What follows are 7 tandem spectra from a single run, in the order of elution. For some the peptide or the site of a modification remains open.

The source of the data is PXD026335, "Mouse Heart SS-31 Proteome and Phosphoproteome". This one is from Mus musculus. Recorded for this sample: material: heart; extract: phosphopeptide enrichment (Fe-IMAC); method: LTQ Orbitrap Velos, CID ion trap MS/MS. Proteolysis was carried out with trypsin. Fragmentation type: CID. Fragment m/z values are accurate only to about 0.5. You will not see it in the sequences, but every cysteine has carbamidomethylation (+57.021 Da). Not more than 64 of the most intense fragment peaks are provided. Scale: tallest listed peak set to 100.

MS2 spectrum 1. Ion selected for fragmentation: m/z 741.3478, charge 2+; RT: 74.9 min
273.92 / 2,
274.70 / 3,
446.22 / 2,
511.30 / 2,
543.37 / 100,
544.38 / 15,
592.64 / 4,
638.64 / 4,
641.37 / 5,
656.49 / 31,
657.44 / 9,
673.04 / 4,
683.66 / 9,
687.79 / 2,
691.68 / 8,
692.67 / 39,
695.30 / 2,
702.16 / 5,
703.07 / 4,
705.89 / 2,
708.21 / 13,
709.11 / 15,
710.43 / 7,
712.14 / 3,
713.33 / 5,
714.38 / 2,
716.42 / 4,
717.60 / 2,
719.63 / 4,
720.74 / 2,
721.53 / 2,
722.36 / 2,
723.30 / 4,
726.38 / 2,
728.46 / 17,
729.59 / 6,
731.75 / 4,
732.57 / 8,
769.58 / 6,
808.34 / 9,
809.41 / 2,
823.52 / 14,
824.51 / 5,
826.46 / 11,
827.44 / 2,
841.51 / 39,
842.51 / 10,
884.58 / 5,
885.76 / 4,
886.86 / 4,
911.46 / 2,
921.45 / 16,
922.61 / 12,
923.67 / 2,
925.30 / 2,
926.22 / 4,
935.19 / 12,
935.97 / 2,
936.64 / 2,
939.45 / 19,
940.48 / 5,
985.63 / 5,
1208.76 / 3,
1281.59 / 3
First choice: TVS(+79.97)ETDIIPGDVR [95%]
Modified residues: phosphorylation on S3 | Monoisotopic mass: 1480.6811 Da | Cleavages seen: 6 of 12
Labelled peaks:
273.92 / 2 [?],
274.70 / 3 [?],
446.22 / 2 [?],
511.30 / 2 [?],
543.37 / 100 [y5],
544.38 / 15 [y5 13C],
592.64 / 4 [?],
638.64 / 4 [?],
641.37 / 5 [y11++],
656.49 / 31 [y6],
657.44 / 9 [y6 13C],
673.04 / 4 [?],
683.66 / 9 [?],
687.79 / 2 [?],
691.68 / 8 [?],
692.67 / 39 [precursor-H3PO4++],
695.30 / 2 [b6-H2O],
702.16 / 5 [?],
703.07 / 4 [?],
705.89 / 2 [?],
708.21 / 13 [?],
709.11 / 15 [?],
710.43 / 7 [?],
712.14 / 3 [?],
713.33 / 5 [b6],
714.38 / 2 [b6 13C],
716.42 / 4 [?],
717.60 / 2 [?],
719.63 / 4 [?],
720.74 / 2 [?],
721.53 / 2 [?],
722.36 / 2 [?],
723.30 / 4 [?],
726.38 / 2 [?],
728.46 / 17 [b7-H3PO4],
729.59 / 6 [b7-H3PO4 13C],
731.75 / 4 [?],
732.57 / 8 [precursor-H2O++],
769.58 / 6 [y7],
808.34 / 9 [b7-H2O],
809.41 / 2 [?],
823.52 / 14 [?],
824.51 / 5 [?],
826.46 / 11 [b7],
827.44 / 2 [b7 13C],
841.51 / 39 [b8-H3PO4],
842.51 / 10 [b8-H3PO4 13C],
884.58 / 5 [y8],
885.76 / 4 [?],
886.86 / 4 [?],
911.46 / 2 [?],
921.45 / 16 [b8-H2O],
922.61 / 12 [b8-H2O 13C],
923.67 / 2 [?],
925.30 / 2 [?],
926.22 / 4 [?],
935.19 / 12 [?],
935.97 / 2 [?],
936.64 / 2 [?],
939.45 / 19 [b8],
940.48 / 5 [b8 13C],
985.63 / 5 [y9],
1208.76 / 3 [?],
1281.59 / 3 [y11]

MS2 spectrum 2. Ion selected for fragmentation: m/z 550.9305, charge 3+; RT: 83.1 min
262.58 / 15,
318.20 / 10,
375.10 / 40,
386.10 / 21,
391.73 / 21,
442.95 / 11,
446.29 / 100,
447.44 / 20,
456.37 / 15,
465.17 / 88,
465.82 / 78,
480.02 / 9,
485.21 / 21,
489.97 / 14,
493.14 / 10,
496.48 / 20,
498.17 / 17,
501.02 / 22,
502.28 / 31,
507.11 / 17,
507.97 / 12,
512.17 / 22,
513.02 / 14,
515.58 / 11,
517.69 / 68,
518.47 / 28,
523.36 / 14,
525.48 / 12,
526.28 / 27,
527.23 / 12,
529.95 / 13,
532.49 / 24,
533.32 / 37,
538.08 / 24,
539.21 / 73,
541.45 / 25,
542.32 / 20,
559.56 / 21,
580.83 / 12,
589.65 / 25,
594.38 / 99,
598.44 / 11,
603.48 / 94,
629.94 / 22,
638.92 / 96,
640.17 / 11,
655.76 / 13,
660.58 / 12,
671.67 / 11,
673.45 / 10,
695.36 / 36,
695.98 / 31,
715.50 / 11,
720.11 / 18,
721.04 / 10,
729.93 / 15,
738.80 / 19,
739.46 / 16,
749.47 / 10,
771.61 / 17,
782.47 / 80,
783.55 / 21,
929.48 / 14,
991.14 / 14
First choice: SHSEVELET(+79.97)LALSR [40%]; alternatively S(+79.97)HSEVELETLALSR [35%]; alternatively SHS(+79.97)EVELETLALSR [25%]
The doubt is over which residue is modified.
Labelled peaks under the best match:
262.58 / 15 [?],
318.20 / 10 [?],
375.10 / 40 [y3],
386.10 / 21 [?],
391.73 / 21 [b7++],
442.95 / 11 [y8-H3PO4++],
446.29 / 100 [y4],
447.44 / 20 [y4 13C],
456.37 / 15 [b8++],
465.17 / 88 [?],
465.82 / 78 [?],
480.02 / 9 [?],
485.21 / 21 [?],
489.97 / 14 [?],
493.14 / 10 [?],
496.48 / 20 [?],
498.17 / 17 [?],
501.02 / 22 [?],
502.28 / 31 [?],
507.11 / 17 [?],
507.97 / 12 [?],
512.17 / 22 [?],
513.02 / 14 [?],
515.58 / 11 [?],
517.69 / 68 [?],
518.47 / 28 [?],
523.36 / 14 [?],
525.48 / 12 [?],
526.28 / 27 [?],
527.23 / 12 [?],
529.95 / 13 [?],
532.49 / 24 [?],
533.32 / 37 [?],
538.08 / 24 [?],
539.21 / 73 [?],
541.45 / 25 [?],
542.32 / 20 [?],
559.56 / 21 [y5],
580.83 / 12 [?],
589.65 / 25 [?],
594.38 / 99 [b10-H2O++],
598.44 / 11 [?],
603.48 / 94 [b10++],
629.94 / 22 [b11-H2O++],
638.92 / 96 [b11++],
640.17 / 11 [?],
655.76 / 13 [?],
660.58 / 12 [?],
671.67 / 11 [?],
673.45 / 10 [?],
695.36 / 36 [b12++],
695.98 / 31 [?],
715.50 / 11 [?],
720.11 / 18 [?],
721.04 / 10 [?],
729.93 / 15 [?],
738.80 / 19 [b13++],
739.46 / 16 [?],
749.47 / 10 [?],
771.61 / 17 [?],
782.47 / 80 [y13++ or b7],
783.55 / 21 [?],
929.48 / 14 [?],
991.14 / 14 [?]

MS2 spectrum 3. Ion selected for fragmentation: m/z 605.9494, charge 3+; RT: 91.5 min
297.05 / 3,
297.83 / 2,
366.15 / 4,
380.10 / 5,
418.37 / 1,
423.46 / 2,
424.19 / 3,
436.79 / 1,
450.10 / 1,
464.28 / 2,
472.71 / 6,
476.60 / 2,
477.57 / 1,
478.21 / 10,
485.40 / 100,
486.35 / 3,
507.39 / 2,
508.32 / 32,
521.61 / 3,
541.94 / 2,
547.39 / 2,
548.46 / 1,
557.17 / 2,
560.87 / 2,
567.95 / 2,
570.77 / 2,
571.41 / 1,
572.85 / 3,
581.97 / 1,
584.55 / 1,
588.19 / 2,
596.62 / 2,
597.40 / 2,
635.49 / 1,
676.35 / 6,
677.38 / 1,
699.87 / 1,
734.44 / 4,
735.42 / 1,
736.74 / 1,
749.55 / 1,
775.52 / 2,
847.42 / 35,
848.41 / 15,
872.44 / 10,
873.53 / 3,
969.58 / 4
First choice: KGS(+79.97)FSFLPPVEEENR [55%]; alternatively KGSFS(+79.97)FLPPVEEENR [40%]
The doubt is over which residue is modified.
Labelled peaks under the best match:
297.05 / 3 [?],
297.83 / 2 [?],
366.15 / 4 [?],
380.10 / 5 [?],
418.37 / 1 [?],
423.46 / 2 [?],
424.19 / 3 [?],
436.79 / 1 [?],
450.10 / 1 [?],
464.28 / 2 [?],
472.71 / 6 [?],
476.60 / 2 [?],
477.57 / 1 [?],
478.21 / 10 [?],
485.40 / 100 [y8++],
486.35 / 3 [?],
507.39 / 2 [?],
508.32 / 32 [?],
521.61 / 3 [?],
541.94 / 2 [y9++],
547.39 / 2 [y4],
548.46 / 1 [?],
557.17 / 2 [?],
560.87 / 2 [?],
567.95 / 2 [?],
570.77 / 2 [?],
571.41 / 1 [?],
572.85 / 3 [?],
581.97 / 1 [?],
584.55 / 1 [?],
588.19 / 2 [?],
596.62 / 2 [?],
597.40 / 2 [?],
635.49 / 1 [?],
676.35 / 6 [y5],
677.38 / 1 [y5 13C],
699.87 / 1 [?],
734.44 / 4 [b6],
735.42 / 1 [b6 13C],
736.74 / 1 [?],
749.55 / 1 [?],
775.52 / 2 [y6],
847.42 / 35 [b7],
848.41 / 15 [b7 13C],
872.44 / 10 [y7],
873.53 / 3 [y7 13C],
969.58 / 4 [y8]

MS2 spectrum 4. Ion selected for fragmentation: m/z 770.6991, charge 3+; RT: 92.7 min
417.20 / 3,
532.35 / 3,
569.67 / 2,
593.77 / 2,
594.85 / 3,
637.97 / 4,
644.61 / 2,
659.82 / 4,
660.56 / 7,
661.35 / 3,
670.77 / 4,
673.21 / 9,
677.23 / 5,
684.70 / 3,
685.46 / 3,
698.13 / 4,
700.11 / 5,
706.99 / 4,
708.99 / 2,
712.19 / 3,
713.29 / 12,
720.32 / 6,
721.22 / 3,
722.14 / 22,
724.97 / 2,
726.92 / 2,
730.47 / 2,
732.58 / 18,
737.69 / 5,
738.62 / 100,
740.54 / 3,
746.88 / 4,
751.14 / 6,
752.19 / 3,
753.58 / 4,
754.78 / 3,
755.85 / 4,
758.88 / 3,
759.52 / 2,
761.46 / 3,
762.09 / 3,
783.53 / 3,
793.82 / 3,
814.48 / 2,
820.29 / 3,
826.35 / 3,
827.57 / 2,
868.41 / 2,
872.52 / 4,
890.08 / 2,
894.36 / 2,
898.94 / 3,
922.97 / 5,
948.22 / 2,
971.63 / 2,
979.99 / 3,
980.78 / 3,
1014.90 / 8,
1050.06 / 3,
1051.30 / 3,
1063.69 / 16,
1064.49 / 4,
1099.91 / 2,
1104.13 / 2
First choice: IAS(+79.97)DEEIQGTKDAVIQDLER [99%]
Modified residues: phosphorylation on S3 | Monoisotopic mass: 2309.0788 Da | Cleavages seen: 5 of 19
Labelled peaks:
417.20 / 3 [y3],
532.35 / 3 [y4],
569.67 / 2 [?],
593.77 / 2 [?],
594.85 / 3 [?],
637.97 / 4 [?],
644.61 / 2 [?],
659.82 / 4 [?],
660.56 / 7 [?],
661.35 / 3 [?],
670.77 / 4 [b13-H3PO4++],
673.21 / 9 [y12++],
677.23 / 5 [?],
684.70 / 3 [?],
685.46 / 3 [?],
698.13 / 4 [?],
700.11 / 5 [?],
706.99 / 4 [?],
708.99 / 2 [?],
712.19 / 3 [?],
713.29 / 12 [?],
720.32 / 6 [?],
721.22 / 3 [?],
722.14 / 22 [?],
724.97 / 2 [?],
726.92 / 2 [?],
730.47 / 2 [?],
732.58 / 18 [?],
737.69 / 5 [?],
738.62 / 100 [?],
740.54 / 3 [?],
746.88 / 4 [?],
751.14 / 6 [?],
752.19 / 3 [?],
753.58 / 4 [?],
754.78 / 3 [?],
755.85 / 4 [?],
758.88 / 3 [?],
759.52 / 2 [?],
761.46 / 3 [?],
762.09 / 3 [?],
783.53 / 3 [?],
793.82 / 3 [?],
814.48 / 2 [?],
820.29 / 3 [?],
826.35 / 3 [?],
827.57 / 2 [?],
868.41 / 2 [b8-H3PO4],
872.52 / 4 [y7],
890.08 / 2 [?],
894.36 / 2 [?],
898.94 / 3 [?],
922.97 / 5 [?],
948.22 / 2 [?],
971.63 / 2 [?],
979.99 / 3 [?],
980.78 / 3 [?],
1014.90 / 8 [?],
1050.06 / 3 [?],
1051.30 / 3 [?],
1063.69 / 16 [y18++],
1064.49 / 4 [?],
1099.91 / 2 [?],
1104.13 / 2 [?]

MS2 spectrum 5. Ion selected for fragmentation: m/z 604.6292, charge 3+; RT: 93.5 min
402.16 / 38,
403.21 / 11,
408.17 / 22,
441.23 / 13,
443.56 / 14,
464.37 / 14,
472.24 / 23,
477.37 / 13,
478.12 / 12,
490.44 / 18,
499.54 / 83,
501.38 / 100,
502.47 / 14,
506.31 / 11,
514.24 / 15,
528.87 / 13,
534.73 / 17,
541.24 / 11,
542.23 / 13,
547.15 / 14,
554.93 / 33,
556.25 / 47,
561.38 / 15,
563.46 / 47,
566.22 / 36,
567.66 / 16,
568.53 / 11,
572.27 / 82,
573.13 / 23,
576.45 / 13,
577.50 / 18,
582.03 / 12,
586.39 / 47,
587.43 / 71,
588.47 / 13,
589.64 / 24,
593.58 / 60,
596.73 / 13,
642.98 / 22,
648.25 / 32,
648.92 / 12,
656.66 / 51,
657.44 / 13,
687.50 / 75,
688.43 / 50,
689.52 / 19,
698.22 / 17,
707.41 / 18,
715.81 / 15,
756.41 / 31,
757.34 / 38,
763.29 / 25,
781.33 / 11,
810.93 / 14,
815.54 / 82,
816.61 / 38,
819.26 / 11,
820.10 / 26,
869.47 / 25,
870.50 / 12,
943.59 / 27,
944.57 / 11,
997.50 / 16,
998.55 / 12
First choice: KS(+79.97)SMNQLQQWVNLR [45%]; alternatively KSS(+79.97)MNQLQQWVNLR [45%]
The doubt is over which residue is modified.
Labelled peaks under the best match:
402.16 / 38 [?],
403.21 / 11 [?],
408.17 / 22 [?],
441.23 / 13 [?],
443.56 / 14 [?],
464.37 / 14 [?],
472.24 / 23 [y7++],
477.37 / 13 [?],
478.12 / 12 [?],
490.44 / 18 [?],
499.54 / 83 [b8++],
501.38 / 100 [y4],
502.47 / 14 [y4 13C],
506.31 / 11 [?],
514.24 / 15 [b4],
528.87 / 13 [y8++],
534.73 / 17 [?],
541.24 / 11 [?],
542.23 / 13 [?],
547.15 / 14 [?],
554.93 / 33 [?],
556.25 / 47 [?],
561.38 / 15 [?],
563.46 / 47 [b9++],
566.22 / 36 [?],
567.66 / 16 [?],
568.53 / 11 [?],
572.27 / 82 [precursor-H3PO4+++],
573.13 / 23 [?],
576.45 / 13 [?],
577.50 / 18 [?],
582.03 / 12 [?],
586.39 / 47 [?],
587.43 / 71 [?],
588.47 / 13 [?],
589.64 / 24 [?],
593.58 / 60 [?],
596.73 / 13 [?],
642.98 / 22 [?],
648.25 / 32 [?],
648.92 / 12 [?],
656.66 / 51 [b10++],
657.44 / 13 [?],
687.50 / 75 [y5],
688.43 / 50 [?],
689.52 / 19 [?],
698.22 / 17 [?],
707.41 / 18 [?],
715.81 / 15 [?],
756.41 / 31 [b6],
757.34 / 38 [?],
763.29 / 25 [?],
781.33 / 11 [?],
810.93 / 14 [?],
815.54 / 82 [y6],
816.61 / 38 [y6 13C],
819.26 / 11 [?],
820.10 / 26 [?],
869.47 / 25 [b7],
870.50 / 12 [b7 13C],
943.59 / 27 [y7],
944.57 / 11 [y7 13C],
997.50 / 16 [b8],
998.55 / 12 [b8 13C]

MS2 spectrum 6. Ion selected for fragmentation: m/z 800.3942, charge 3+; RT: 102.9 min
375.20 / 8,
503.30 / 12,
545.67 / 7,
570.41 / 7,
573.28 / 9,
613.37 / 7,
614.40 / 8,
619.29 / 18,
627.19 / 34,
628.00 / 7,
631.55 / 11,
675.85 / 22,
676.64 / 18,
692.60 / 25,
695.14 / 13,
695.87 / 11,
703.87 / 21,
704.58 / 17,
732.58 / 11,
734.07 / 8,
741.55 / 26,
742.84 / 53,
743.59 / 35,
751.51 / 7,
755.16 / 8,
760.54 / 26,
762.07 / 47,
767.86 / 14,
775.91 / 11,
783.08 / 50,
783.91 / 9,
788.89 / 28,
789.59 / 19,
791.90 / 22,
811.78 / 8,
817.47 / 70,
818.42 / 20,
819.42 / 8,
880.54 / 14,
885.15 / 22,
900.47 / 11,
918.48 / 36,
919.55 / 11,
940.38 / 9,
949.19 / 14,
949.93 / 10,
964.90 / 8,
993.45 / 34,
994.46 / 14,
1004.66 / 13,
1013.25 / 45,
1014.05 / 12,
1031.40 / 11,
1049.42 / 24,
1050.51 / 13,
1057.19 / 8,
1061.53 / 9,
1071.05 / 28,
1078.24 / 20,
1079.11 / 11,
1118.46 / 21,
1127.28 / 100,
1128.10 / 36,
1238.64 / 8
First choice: RLSLS(+79.97)QDLPFLMTGEQQDLK [50%]; alternatively RLS(+79.97)LSQDLPFLMTGEQQDLK [45%]
The doubt is over which residue is modified.
Labelled peaks under the best match:
375.20 / 8 [y3],
503.30 / 12 [y4],
545.67 / 7 [b9++],
570.41 / 7 [b10-H3PO4++],
573.28 / 9 [?],
613.37 / 7 [y5-H2O],
614.40 / 8 [y5-NH3],
619.29 / 18 [b10++ or b5-H2O],
627.19 / 34 [b11-H3PO4++],
628.00 / 7 [?],
631.55 / 11 [?],
675.85 / 22 [b11++],
676.64 / 18 [?],
692.60 / 25 [b12-H3PO4++],
695.14 / 13 [?],
695.87 / 11 [?],
703.87 / 21 [y12++],
704.58 / 17 [?],
732.58 / 11 [b12-H2O++],
734.07 / 8 [?],
741.55 / 26 [b12++],
742.84 / 53 [b13-H3PO4++],
743.59 / 35 [?],
751.51 / 7 [y13-H2O++],
755.16 / 8 [?],
760.54 / 26 [y13++ or y6],
762.07 / 47 [?],
767.86 / 14 [precursor-H3PO4+++],
775.91 / 11 [?],
783.08 / 50 [b13-H2O++],
783.91 / 9 [?],
788.89 / 28 [?],
789.59 / 19 [?],
791.90 / 22 [b13++],
811.78 / 8 [?],
817.47 / 70 [y7],
818.42 / 20 [y7 13C],
819.42 / 8 [?],
880.54 / 14 [b7],
885.15 / 22 [b15++],
900.47 / 11 [?],
918.48 / 36 [y8],
919.55 / 11 [y8 13C],
940.38 / 9 [?],
949.19 / 14 [b16++],
949.93 / 10 [?],
964.90 / 8 [?],
993.45 / 34 [b8],
994.46 / 14 [b8 13C],
1004.66 / 13 [?],
1013.25 / 45 [b17++],
1014.05 / 12 [?],
1031.40 / 11 [?],
1049.42 / 24 [y9],
1050.51 / 13 [y9 13C],
1057.19 / 8 [?],
1061.53 / 9 [b18-H2O++],
1071.05 / 28 [?],
1078.24 / 20 [b19-H3PO4++],
1079.11 / 11 [?],
1118.46 / 21 [?],
1127.28 / 100 [b19++],
1128.10 / 36 [?],
1238.64 / 8 [?]

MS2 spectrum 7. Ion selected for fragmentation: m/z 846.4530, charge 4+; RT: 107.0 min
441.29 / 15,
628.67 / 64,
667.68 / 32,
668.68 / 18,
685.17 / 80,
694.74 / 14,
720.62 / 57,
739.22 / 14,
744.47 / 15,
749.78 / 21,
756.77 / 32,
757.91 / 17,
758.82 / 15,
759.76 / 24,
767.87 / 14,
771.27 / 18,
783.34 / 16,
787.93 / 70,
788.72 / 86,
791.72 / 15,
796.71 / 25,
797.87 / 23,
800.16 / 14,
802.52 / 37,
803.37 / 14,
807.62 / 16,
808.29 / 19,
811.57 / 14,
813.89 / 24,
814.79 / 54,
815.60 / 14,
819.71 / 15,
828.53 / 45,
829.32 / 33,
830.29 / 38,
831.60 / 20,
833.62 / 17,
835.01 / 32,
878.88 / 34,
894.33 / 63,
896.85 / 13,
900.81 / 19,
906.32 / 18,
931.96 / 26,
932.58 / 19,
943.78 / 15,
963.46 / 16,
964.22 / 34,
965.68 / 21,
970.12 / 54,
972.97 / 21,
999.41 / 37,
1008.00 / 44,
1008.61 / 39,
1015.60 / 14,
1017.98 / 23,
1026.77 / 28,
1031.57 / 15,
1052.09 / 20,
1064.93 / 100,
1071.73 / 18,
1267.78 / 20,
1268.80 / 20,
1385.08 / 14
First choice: AAQVALLYLQELAEELSTALPAPPLSGPKS(+79.97)PK [65%]; alternatively AAQVALLYLQELAEELSTALPAPPLS(+79.97)GPKSPK [15%]; alternatively PKTVQLLLDFMLDVLLMPYGYVLNESQSR [10%]
Labelled peaks under the best match:
441.29 / 15 [b5 or y4-H3PO4],
628.67 / 64 [?],
667.68 / 32 [?],
668.68 / 18 [?],
685.17 / 80 [?],
694.74 / 14 [?],
720.62 / 57 [y14++],
739.22 / 14 [?],
744.47 / 15 [?],
749.78 / 21 [?],
756.77 / 32 [?],
757.91 / 17 [?],
758.82 / 15 [?],
759.76 / 24 [?],
767.87 / 14 [?],
771.27 / 18 [?],
783.34 / 16 [?],
787.93 / 70 [?],
788.72 / 86 [?],
791.72 / 15 [?],
796.71 / 25 [?],
797.87 / 23 [?],
800.16 / 14 [?],
802.52 / 37 [?],
803.37 / 14 [?],
807.62 / 16 [?],
808.29 / 19 [?],
811.57 / 14 [?],
813.89 / 24 [?],
814.79 / 54 [y16++],
815.60 / 14 [?],
819.71 / 15 [?],
828.53 / 45 [?],
829.32 / 33 [?],
830.29 / 38 [b8],
831.60 / 20 [?],
833.62 / 17 [?],
835.01 / 32 [?],
878.88 / 34 [b16++],
894.33 / 63 [?],
896.85 / 13 [?],
900.81 / 19 [?],
906.32 / 18 [y25+++],
931.96 / 26 [?],
932.58 / 19 [?],
943.78 / 15 [?],
963.46 / 16 [?],
964.22 / 34 [?],
965.68 / 21 [?],
970.12 / 54 [?],
972.97 / 21 [?],
999.41 / 37 [?],
1008.00 / 44 [b19++],
1008.61 / 39 [?],
1015.60 / 14 [?],
1017.98 / 23 [?],
1026.77 / 28 [?],
1031.57 / 15 [?],
1052.09 / 20 [?],
1064.93 / 100 [b20++],
1071.73 / 18 [b10],
1267.78 / 20 [?],
1268.80 / 20 [?],
1385.08 / 14 [?]